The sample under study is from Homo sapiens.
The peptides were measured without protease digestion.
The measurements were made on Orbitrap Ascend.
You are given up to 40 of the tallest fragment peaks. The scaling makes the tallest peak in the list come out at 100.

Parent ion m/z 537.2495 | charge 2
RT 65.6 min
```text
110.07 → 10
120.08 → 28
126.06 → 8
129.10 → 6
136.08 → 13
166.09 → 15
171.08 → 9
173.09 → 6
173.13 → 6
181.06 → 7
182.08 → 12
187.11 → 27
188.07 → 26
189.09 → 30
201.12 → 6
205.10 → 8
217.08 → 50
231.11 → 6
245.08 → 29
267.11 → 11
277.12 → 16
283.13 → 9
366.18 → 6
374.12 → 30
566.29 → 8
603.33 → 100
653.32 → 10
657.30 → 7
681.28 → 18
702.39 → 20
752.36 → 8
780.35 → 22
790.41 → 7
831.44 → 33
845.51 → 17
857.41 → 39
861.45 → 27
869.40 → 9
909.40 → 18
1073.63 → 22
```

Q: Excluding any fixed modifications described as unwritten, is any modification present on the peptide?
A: No modifications to list.

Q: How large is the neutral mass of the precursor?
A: A neutral mass of 1072.484 Da follows from (m/z − 1.00728) × 2.

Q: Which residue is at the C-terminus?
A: W, that is, tryptophan.

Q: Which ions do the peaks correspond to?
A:
mz,ion
205.10,y1
657.30,y5
857.41,y7
217.08,b2
653.32,b6
869.40,b8
189.09,a2
366.18,int(VHE)
110.07,imm H

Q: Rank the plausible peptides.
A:
1) SESLVHESW | 99%

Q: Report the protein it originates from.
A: SUN domain-containing protein 2 (SUN2, Q9UH99), residues 71 to 79.